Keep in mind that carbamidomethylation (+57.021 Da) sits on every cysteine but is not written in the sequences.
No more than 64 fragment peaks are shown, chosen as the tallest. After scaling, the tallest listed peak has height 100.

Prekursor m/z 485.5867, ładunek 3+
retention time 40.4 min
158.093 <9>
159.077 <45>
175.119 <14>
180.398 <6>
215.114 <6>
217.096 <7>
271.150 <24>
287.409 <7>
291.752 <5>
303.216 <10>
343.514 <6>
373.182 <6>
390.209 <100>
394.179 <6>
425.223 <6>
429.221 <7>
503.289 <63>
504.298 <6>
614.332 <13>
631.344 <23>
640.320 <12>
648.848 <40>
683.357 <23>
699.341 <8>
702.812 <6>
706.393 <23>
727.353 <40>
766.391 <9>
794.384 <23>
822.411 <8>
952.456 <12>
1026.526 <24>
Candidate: SAGGRPGSGPQLGTGR, probability 90%
Molecular formula: C58H99N23O21
Error: -0.2 ppm
Intensity explained: 73%
Bond coverage: 7 of 15
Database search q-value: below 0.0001
Source protein: PDZ domain-containing protein GIPC1 (GIPC1, O14908)
Position in protein: 225-240
Fragment ions: y(4) 390.21 | y(5) 503.29 | b(2) 159.08 | b(9) 727.35 | y(14)(2+) 648.85 | y(11) 1026.53 | internal-GGR 271.15 | y(6) 631.34 | y(1) 175.12 | y(6)-NH3 614.33 | y(14)-NH3(2+) 640.32 | b(11) 952.46 | y(1)-NH3 158.09 | b(5) 429.22 | b(5)(2+) 215.11 | y(4)-NH3 373.18

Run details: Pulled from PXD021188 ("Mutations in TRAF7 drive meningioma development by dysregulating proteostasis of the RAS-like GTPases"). The biological source of the sample is Homo sapiens. The study asks how loss of the E3 ubiquitin ligase TRAF7, mutated in meningioma, rewires the proteome of primary meningeal cells. These shotgun proteome runs likely compare TRAF7 knockdown (shTRAF7) with GFP control knockdown (shGFP), in triplicate. Recorded for this sample: material: primary meningeal cells; extract: tryptic digest, total proteome. Protease used: trypsin. The spectra were recorded on Q Exactive HF.